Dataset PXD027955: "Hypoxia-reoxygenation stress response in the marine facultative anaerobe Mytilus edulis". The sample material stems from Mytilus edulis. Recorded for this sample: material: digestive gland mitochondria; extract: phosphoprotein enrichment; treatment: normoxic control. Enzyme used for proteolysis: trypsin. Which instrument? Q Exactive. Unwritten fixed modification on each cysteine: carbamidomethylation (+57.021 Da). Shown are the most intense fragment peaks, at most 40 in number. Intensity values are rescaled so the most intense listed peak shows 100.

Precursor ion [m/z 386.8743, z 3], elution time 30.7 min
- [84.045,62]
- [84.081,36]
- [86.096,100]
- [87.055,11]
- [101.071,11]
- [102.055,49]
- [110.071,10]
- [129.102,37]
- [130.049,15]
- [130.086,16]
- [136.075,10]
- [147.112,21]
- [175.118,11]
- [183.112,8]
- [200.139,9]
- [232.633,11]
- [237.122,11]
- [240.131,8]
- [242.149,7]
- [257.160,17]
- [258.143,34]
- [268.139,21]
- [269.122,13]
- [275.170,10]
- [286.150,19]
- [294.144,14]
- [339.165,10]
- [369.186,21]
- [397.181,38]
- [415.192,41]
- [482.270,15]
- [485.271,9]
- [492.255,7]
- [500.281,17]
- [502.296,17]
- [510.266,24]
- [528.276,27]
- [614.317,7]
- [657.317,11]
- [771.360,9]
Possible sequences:
1. ERELENLQK, 99%
Mods: none
Elemental formula: C48H83N15O18
Calculated monoisotopic mass: 1157.6041 Da
Precursor mass error: -2.6 ppm
Share of listed intensity explained: 81%
Cleavages seen: 7 of 8
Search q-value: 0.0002
Source protein: Leucine-rich repeat-containing protein 59 (MEDL_29533, A0A8S3SCM0)
Measured neutral mass: 1157.601 Da
Fragment annotation:
- 84.045: immonium E-H2O
- 84.081: immonium K-NH3
- 86.096: immonium L/I
- 87.055: immonium N
- 101.071: immonium Q
- 102.055: a1+
- 129.102: y1-H2O+
- 130.086: y1-NH3+
- 147.112: y1+
- 242.149: int. LQ
- 257.160: y2-H2O+
- 258.143: y2-NH3+
- 268.139: b2-H2O+
- 269.122: b2-NH3+
- 275.170: y2+
- 286.150: b2+
- 397.181: b3-H2O+
- 415.192: b3+
- 485.271: y4-NH3+
- 500.281: a4+
- 502.296: y4+
- 510.266: b4-H2O+
- 528.276: b4+
- 614.317: y5-NH3+
- 657.317: b5+
- 771.360: b6+